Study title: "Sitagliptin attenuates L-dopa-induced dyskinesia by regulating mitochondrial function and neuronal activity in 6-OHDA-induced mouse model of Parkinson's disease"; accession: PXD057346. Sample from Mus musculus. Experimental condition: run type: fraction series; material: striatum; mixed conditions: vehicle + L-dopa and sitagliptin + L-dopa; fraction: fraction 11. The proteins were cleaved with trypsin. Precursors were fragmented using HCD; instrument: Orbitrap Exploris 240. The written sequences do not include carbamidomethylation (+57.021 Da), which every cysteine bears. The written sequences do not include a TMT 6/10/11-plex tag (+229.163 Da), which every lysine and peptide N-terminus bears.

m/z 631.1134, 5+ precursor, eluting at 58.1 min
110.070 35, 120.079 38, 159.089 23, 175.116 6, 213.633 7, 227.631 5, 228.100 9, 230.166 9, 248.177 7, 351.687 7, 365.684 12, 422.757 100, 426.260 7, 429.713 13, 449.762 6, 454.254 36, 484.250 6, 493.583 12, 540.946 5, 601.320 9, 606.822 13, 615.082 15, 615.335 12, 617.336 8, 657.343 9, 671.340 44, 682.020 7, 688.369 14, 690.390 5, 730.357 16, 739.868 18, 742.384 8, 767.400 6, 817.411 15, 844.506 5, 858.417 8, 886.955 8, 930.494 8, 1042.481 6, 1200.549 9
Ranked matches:
  SHFEQWGTLTDCVVM[Oxidation]RDPNTKR	highly likely
Formula: C130[13C]8H217N37[15N]2O41S2; Calculated mass: 3150.5745 Da; Precursor mass error: -13.9 ppm; Explained intensity: 56%; Protein match: Heterogeneous nuclear ribonucleoprotein A1 (Hnrnpa1, P49312); Position in protein: 32-53; Observed mass: 3150.531 Da
Interpreted peaks: 110.070: immonium H; 120.079: immonium F; 159.089: immonium W; 175.116: y1; 227.631: b2++; 230.166: tag ion; 365.684: b4++; 422.757: y5++; 426.260: a2; 429.713: b5++; 454.254: b2; 540.946: y11+++; 601.320: b3; 730.357: b4; 844.506: y5; 858.417: b5